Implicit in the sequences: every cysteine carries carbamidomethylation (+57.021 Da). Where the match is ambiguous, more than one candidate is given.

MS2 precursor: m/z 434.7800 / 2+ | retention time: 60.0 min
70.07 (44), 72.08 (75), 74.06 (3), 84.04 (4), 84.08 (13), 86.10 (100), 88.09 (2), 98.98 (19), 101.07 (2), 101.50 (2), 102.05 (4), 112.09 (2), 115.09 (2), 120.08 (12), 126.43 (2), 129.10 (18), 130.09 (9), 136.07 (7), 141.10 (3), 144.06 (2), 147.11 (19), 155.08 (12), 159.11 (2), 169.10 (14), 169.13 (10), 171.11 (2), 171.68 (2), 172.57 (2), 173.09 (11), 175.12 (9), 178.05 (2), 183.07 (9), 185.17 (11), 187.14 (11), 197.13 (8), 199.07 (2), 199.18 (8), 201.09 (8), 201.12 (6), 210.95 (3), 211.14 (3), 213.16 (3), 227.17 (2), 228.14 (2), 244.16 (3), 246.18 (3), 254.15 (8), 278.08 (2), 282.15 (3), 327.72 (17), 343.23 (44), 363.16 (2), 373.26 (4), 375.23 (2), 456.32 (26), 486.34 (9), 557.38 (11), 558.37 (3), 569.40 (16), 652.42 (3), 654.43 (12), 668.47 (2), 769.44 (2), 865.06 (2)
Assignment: EAVILPVK
Certainty: 90%
Bonds covered: 6 of 7
Source protein: Vacuolar protein sorting-associated protein 4 (VPS4, P52917)
Residues: 147-154
Organism: Saccharomyces cerevisiae
Order not fixed by the main ion series: E1-A2
Labelled peaks: 147.11 y1+, 246.18 y2+, 343.23 y3+, 456.32 y4+, 569.40 y5+, 668.47 y6+, 201.09 b2+, 129.10 y1-H2O+, 130.09 y1-NH3+, 183.07 b2-H2O+, 282.15 b3-H2O+, 102.05 a1+, 173.09 a2+, 169.13 PV-CO internal, 171.11 AV internal, 185.17 VI-CO internal, 197.13 PV internal, 199.18 IL-CO internal, 213.16 VI internal, 227.17 IL internal, 70.07 Imm-P, 72.08 Imm-V, 84.04 Imm-E-H2O, 84.08 Imm-K-NH3, 86.10 Imm-L/I

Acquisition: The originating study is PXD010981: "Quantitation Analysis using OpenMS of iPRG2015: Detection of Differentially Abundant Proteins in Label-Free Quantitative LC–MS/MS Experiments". The sample was sourced from Saccharomyces cerevisiae. Benchmark study testing how statistical analysis affects the detection of differentially abundant proteins in label-free LC-MS/MS. Four samples with a constant yeast tryptic digest background were spiked with six proteins at different known amounts, and each sample was analysed in three acquisitions. This project holds the OpenMS analysis exported to mzTab. Experimental condition: strain: S288c (ATCC 204508); material: tryptic digest of whole cells with spiked-in protein digests; spike-in mixture: sample 1. Peptides were generated by digestion with trypsin. Spectra were recorded on Q Exactive using HCD fragmentation.